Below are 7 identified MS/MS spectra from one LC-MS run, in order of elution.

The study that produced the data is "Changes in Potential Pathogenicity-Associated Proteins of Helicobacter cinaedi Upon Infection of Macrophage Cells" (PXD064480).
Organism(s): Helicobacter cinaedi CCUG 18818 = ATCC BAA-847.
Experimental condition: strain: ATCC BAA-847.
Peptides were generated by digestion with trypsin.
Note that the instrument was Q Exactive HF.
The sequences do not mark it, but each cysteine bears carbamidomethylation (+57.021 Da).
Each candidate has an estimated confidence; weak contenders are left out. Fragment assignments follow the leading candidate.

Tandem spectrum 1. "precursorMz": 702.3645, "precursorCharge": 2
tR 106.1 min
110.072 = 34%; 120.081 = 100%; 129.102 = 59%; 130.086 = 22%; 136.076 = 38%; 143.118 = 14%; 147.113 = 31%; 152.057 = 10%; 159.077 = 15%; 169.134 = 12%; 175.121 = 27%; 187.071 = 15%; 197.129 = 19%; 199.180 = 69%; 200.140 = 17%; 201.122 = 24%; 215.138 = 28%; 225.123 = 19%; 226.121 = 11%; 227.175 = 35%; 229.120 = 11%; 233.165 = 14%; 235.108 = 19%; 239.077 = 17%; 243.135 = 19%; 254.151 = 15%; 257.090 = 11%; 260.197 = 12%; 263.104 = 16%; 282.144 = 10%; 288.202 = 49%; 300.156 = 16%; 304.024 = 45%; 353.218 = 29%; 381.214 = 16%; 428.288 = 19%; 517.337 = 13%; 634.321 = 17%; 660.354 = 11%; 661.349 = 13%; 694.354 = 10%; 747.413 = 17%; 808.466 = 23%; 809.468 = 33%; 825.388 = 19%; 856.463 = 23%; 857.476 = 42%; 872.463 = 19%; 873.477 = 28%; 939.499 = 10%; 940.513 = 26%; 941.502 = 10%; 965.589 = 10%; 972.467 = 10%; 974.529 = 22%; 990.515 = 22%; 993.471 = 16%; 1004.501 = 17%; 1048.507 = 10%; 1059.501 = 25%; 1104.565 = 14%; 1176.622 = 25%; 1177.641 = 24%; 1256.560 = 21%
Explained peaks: y1 +K 147.113 | y5 517.337 | y10 990.515 | y11 +N 1104.565 | b2 +DA 187.071 | b3 +L 300.156 | y1-18 129.102 | y1-17 130.086 | b3-18 282.144 | a2 159.077
Best hit: DALNGADVMLGLSK, probable, 90%
PTMs: none
Precursor mass error: +1.3 ppm

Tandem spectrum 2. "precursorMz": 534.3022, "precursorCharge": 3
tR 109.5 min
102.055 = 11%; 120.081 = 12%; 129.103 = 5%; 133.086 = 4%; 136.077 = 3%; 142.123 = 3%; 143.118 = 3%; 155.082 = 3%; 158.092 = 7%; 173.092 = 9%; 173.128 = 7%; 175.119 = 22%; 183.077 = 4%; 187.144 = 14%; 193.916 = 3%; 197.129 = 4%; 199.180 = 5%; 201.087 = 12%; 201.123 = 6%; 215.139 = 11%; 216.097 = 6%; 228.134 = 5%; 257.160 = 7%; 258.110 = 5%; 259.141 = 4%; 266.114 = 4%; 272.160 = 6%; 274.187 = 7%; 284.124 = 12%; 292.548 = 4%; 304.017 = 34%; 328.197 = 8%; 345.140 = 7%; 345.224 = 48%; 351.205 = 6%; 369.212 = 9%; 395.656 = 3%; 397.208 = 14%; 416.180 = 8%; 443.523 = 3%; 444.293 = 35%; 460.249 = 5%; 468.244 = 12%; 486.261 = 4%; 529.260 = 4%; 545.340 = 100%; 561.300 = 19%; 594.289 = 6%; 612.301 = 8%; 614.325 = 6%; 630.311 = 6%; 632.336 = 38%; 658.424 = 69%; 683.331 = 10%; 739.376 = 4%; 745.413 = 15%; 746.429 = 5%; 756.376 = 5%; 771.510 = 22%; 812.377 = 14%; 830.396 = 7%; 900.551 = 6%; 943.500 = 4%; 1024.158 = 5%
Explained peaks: y1 +R 175.119 | y2 +V 274.187 | y3 +A 345.224 | y4 +V 444.293 | y5 +T 545.340 | y6 +I 658.424 | y7 +I 771.510 | y8 +E 900.551 | b2 +EA 201.087 | b5 +TLA 486.261 | b7 +SG 630.311 | b9 +AE 830.396 | y1-17 158.092 | y2-17 257.160 | y3-17 328.197 | b2-18 183.077 | b3-18 284.124 | b4-18 397.208 | b5-18 468.244 | b7-18 612.301 | b8-18 683.331 | b9-18 812.377 | a1 102.055 | a2 173.092 | internal TV-28 173.128 | internal TL-28 187.144 | internal TL-18 197.129 | internal TV 201.123 | internal TL 215.139 | internal ASG 216.097 | internal GAE 258.110 | internal LAS 272.160 | internal SGAE 345.140
Best hit: EATLASGAEIITVAVR, confident, 99%
PTMs: none
Precursor mass error: +1.0 ppm

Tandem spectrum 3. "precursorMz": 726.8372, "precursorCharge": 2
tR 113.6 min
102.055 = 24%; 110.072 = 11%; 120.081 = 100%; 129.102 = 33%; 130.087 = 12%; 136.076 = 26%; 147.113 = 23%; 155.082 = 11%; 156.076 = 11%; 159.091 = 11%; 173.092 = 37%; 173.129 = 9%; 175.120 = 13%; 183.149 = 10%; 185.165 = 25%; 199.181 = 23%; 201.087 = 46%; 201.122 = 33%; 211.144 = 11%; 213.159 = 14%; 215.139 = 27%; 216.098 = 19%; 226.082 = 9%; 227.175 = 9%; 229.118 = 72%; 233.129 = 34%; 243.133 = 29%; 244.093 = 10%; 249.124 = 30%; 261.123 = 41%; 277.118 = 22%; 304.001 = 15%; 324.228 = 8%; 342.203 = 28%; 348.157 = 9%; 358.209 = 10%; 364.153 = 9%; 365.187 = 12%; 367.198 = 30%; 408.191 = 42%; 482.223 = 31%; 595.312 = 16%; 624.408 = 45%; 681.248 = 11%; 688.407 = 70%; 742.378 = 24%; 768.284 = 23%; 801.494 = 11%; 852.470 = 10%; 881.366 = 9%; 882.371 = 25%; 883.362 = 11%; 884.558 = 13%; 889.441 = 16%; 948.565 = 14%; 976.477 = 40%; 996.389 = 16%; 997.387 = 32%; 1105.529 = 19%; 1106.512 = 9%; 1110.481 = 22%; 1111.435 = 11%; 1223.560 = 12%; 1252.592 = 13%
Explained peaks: y1 +K 147.113 | y3 +GY 367.198 | y4 +D 482.223 | y5 +I 595.312 | y6 +F 742.378 | y7 +F 889.441 | y8 +S 976.477 | y9 +E 1105.529 | y10 +F 1252.592 | b2 +AE 201.087 | b3 +F 348.157 | y1-18 129.102 | y1-17 130.087 | a2 173.092 | internal FES 364.153 | E immonium 102.055 | F immonium 120.081 | Y immonium 136.076
Best hit: AEFESFFIDGYK, confident, 99%
PTMs: none
Precursor mass error: -0.7 ppm

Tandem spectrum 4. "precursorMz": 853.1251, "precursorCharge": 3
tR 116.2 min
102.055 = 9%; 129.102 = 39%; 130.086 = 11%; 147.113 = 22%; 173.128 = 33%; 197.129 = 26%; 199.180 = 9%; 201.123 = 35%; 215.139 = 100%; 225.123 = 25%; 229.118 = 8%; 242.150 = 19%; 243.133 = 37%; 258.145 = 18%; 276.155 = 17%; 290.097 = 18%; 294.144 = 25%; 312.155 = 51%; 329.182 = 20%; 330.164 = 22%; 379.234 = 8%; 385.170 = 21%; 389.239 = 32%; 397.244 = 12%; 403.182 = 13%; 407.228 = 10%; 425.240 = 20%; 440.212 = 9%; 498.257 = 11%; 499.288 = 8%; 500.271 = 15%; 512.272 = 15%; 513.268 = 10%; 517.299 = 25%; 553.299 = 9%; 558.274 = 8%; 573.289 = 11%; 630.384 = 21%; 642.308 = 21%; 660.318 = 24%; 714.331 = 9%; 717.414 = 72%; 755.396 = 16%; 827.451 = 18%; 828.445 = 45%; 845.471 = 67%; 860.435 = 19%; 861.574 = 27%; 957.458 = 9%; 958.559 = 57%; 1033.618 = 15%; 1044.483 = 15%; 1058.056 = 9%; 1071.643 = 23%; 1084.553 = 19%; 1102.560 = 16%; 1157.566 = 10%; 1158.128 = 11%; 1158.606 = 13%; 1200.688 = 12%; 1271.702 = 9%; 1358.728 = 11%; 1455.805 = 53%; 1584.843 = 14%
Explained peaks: y1 +K 147.113 | y2 +E 276.155 | y3 +L 389.239 | y4 +Q 517.299 | y5 +L 630.384 | y6 +S 717.414 | y7 +Q 845.471 | y8 +L 958.559 | y9 +L 1071.643 | y10 +E 1200.688 | y11 +A 1271.702 | y12 +S 1358.728 | y13 +P 1455.805 | y14 +E 1584.843 | y19^2 1058.056 | y21^2 +SL 1158.128 | b2 +EL 243.133 | b3 +S 330.164 | b10 1102.560 | y1-18 129.102 | y1-17 130.086 | y2-18 258.145 | y4-18 499.288 | y4-17 500.271 | y7-18 827.451 | y7-17 828.445 | b2-18 225.123 | b3-18 312.155 | b4-18 425.240 | b5-18 512.272 | b7-18 714.331 | b10-18 1084.553 | a1 102.055 | a2 215.139 | internal LS-28 173.128 | internal LS 201.123 | internal DL 229.118 | internal LQ 242.150 | internal SSD 290.097 | internal LQS 329.182 | internal EPSA 385.170 | internal LSSD 403.182 | internal PSAEL 498.257
Best hit: ELSLSSDLKEPSAELLQSLQLEK, confident, 99%
PTMs: none
Precursor mass error: +0.0 ppm

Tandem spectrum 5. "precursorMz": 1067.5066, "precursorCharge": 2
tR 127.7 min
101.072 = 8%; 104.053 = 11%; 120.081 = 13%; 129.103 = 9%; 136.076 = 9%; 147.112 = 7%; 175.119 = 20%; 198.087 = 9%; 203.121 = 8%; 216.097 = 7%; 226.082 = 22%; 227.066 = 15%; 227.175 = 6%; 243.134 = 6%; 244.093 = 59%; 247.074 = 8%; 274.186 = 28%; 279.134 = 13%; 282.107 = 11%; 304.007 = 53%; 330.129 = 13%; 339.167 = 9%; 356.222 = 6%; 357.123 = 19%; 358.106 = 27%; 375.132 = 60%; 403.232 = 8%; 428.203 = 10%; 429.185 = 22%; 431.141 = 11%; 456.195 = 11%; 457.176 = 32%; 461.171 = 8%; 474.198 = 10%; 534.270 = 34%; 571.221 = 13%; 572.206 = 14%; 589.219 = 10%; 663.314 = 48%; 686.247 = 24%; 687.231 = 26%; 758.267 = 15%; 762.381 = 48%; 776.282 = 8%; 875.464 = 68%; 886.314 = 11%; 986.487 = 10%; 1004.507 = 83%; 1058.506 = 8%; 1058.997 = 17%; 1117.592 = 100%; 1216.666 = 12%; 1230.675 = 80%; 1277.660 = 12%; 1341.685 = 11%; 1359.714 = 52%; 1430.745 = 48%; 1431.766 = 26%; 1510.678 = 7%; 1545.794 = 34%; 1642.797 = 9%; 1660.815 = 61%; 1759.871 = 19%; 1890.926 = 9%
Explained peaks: y1 +R 175.119 | y2 +V 274.186 | y3 +E 403.232 | y4 +M 534.270 | y5 +E 663.314 | y6 +V 762.381 | y7 +L 875.464 | y8 +E 1004.507 | y9 +L 1117.592 | y10 +L 1230.675 | y11 +E 1359.714 | y12 +A 1430.745 | y13 +D 1545.794 | y14 +D 1660.815 | y15 +V 1759.871 | y16 +M 1890.926 | b2 +QD 244.093 | b3 +M 375.132 | b4 +V 474.198 | b5 +D 589.219 | y8-18 986.487 | y14-18 1642.797 | b2-18 226.082 | b2-17 227.066 | b3-18 357.123 | b3-17 358.106 | b4-18 456.195 | b4-17 457.176 | b5-18 571.221 | b5-17 572.206 | b6-18 686.247 | b6-17 687.231 | b7-17 758.267 | b8-18 886.314 | a1 101.072 | a2 216.097 | precursor-18^2 1058.506 | precursor-17^2 1058.997 | internal LL 227.175 | internal EL 243.134 | internal DM 247.074 | internal VDD 330.129 | internal DDAE 431.141 | internal DMVD 461.171 | M immonium 104.053
Best hit: QDMVDDAELLELVEMEVR, confident, 99%
PTMs: none
Precursor mass error: +0.8 ppm

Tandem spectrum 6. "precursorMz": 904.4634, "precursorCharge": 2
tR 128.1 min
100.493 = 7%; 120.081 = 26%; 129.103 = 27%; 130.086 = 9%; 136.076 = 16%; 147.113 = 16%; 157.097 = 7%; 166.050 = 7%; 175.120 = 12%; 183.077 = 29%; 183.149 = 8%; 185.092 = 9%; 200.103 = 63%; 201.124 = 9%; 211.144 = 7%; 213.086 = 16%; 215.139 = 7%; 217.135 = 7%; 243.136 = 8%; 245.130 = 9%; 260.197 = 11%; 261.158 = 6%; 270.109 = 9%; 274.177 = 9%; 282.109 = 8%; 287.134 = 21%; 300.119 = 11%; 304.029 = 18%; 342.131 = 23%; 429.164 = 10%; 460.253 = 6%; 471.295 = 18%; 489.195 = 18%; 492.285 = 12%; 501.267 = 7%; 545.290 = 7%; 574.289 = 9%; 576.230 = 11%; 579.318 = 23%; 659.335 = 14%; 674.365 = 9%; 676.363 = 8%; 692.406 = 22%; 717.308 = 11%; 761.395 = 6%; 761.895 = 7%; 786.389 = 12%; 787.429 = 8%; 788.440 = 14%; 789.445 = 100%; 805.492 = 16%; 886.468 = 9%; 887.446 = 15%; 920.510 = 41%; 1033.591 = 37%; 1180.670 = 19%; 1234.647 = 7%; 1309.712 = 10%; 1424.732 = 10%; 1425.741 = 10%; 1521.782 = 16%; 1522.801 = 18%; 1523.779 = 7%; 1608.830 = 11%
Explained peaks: y1 +K 147.113 | y2 +L 260.197 | y4 +TM 492.285 | y5 +S 579.318 | y6 +L 692.406 | y7 +I 805.492 | y8 +D 920.510 | y9 +I 1033.591 | y10 +F 1180.670 | y11 +E 1309.712 | y12 +D 1424.732 | y13 +P 1521.782 | y13^2 761.395 | y14 +S 1608.830 | b2 +AQ 200.103 | b3 +S 287.134 | y1-18 129.103 | y1-17 130.086 | b2-17 183.077 | b3-17 270.109 | internal SP-28 157.097 | internal SP 185.092 | internal LS 201.124 | internal PD 213.086 | internal ML 245.130 | internal FI 261.158 | internal SPD-18 282.109 | internal SPD 300.119 | internal PDE 342.131 | internal SPDE 429.164 | internal PDEF 489.195 | internal PDEFID 717.308 | F immonium 120.081 | y13^2+i 761.895 | y12+i 1425.741
Best hit: AQSPDEFIDILSTMLK, confident, 99%
PTMs: none
Precursor mass error: +2.7 ppm

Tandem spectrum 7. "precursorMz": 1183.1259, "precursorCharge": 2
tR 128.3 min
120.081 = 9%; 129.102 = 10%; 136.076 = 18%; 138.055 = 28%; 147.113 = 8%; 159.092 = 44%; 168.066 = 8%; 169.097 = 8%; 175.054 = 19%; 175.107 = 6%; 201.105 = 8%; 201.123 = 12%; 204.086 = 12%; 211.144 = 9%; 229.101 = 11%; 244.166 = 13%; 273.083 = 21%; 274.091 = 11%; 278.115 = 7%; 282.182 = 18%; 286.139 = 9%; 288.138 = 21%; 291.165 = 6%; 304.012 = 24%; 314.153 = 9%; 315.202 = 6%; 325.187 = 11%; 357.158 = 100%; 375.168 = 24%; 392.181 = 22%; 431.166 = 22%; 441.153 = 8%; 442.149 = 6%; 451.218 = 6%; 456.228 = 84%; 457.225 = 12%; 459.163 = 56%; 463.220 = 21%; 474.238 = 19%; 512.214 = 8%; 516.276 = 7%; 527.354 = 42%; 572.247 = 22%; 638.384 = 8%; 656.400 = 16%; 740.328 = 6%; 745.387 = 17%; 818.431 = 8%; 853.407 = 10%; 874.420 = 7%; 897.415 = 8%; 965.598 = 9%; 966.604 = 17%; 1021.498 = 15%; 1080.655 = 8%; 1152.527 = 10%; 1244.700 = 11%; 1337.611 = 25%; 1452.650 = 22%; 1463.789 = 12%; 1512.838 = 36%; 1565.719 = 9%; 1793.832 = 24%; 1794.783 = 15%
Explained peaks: y1 +K 147.113 | y3 +GS 291.165 | y7 818.431 | y14 1512.838 | b3 +DIY 392.181 | b4 +A 463.220 | b6 +YN 740.328 | b7 +I 853.407 | y1-18 129.102 | a2 201.123 | Y immonium 136.076 | W immonium 159.092
Best hit: DIYAYNIPLNLSGLWELVGSK, probable, 90%
PTMs: none
Precursor mass error: +0.3 ppm